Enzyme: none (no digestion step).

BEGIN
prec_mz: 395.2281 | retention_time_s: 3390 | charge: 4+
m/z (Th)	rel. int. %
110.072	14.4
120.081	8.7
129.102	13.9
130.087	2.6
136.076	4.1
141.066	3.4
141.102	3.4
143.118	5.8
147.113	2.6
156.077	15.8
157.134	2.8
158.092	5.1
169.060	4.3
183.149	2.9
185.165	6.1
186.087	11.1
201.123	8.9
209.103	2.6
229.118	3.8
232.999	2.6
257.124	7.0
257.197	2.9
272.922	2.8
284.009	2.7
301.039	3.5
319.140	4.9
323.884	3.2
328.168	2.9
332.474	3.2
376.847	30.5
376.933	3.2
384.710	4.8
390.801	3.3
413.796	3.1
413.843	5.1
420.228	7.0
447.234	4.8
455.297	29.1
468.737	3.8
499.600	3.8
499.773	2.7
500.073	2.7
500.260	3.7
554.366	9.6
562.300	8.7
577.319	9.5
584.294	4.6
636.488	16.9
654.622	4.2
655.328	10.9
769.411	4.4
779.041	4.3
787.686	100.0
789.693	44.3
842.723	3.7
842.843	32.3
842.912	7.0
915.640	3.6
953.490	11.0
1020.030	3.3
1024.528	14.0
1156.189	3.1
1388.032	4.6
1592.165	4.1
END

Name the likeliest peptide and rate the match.
KVVAGVANALAHKYH
Probability: 99%
Lower-ranked matches: nothing close

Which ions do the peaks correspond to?
* 110.07 = immonium H
* 136.08 = immonium Y
* 156.08 = y1
* 257.12 = internal ANA
* 319.14 = y2
* 328.17 = y5^2
* 384.71 = y6^2
* 420.23 = y7^2
* 447.23 = y3
* 455.30 = b5
* 468.74 = y8-NH3^2
* 500.26 = internal AHKY
* 554.37 = b6
* 562.30 = y10^2
* 584.29 = y4
* 655.33 = y5
* 953.49 = y8
* 1024.53 = y9

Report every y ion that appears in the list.
y1, y2, y3, y4, y5, y6, y7, y8, y9 and y10.

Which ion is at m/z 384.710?
For m/z 384.710, the assignment is y6^2: the last 6 residues (LAHKYH), charge 2+.

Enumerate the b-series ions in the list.
b5 and b6.